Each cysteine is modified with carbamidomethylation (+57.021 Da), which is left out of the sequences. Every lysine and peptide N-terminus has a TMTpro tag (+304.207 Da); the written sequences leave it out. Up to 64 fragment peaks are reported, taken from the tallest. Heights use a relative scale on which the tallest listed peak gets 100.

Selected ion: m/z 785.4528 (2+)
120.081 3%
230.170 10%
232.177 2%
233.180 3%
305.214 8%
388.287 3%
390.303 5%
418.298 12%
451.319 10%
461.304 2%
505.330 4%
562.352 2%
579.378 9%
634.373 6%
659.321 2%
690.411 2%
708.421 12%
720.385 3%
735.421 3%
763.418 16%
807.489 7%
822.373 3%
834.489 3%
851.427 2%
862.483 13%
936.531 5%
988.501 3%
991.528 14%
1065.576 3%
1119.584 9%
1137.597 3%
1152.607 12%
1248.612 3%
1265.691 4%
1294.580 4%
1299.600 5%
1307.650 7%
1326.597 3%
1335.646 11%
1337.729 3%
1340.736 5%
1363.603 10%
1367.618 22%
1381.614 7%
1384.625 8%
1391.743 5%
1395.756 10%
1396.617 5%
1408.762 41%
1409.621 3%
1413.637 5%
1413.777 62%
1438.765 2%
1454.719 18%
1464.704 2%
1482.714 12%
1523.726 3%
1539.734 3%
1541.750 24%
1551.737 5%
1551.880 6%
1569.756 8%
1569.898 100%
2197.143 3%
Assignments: [(451.319, "y1 +K"), (579.378, "y2 +Q"), (708.421, "y3 +E"), (807.489, "y4 +V"), (936.531, "y5 +E"), (1065.576, "y6 +E"), (1152.607, "y7 +S"), (418.298, "b1 +L"), (505.330, "b2 +S"), (634.373, "b3 +E"), (763.418, "b4 +E"), (862.483, "b5 +V"), (991.528, "b6 +E"), (1119.584, "b7 +Q"), (562.352, "y2-NH3"), (690.411, "y3-H2O"), (390.303, "a1"), (735.421, "a4"), (834.489, "a5"), (1569.898, "precursor"), (305.214, "intact tag")]
Match: LSEEVEQK, probability 99%
Modifications: only the fixed ones | Elemental formula: C56[13C]14H118N12[15N]4O23 | Theoretical neutral mass: 1568.8907 Da | Mass error: +0.2 ppm | Share of listed intensity explained: 42% | Protein: F-box protein 41 (Fbxo41, A0A0G2K9A9) | Position in protein: 220-227 | Neutral mass: 1568.891 Da

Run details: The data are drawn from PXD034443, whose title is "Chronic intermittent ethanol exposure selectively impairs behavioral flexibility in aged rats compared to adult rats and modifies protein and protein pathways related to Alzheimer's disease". The sample is from Rattus norvegicus. Sample details: material: hippocampus; time: young adult (8 weeks old at start); tmt mix: ethanol gavage and water gavage rats; fraction: 18. Protease: trypsin. Acquired on Q Exactive HF.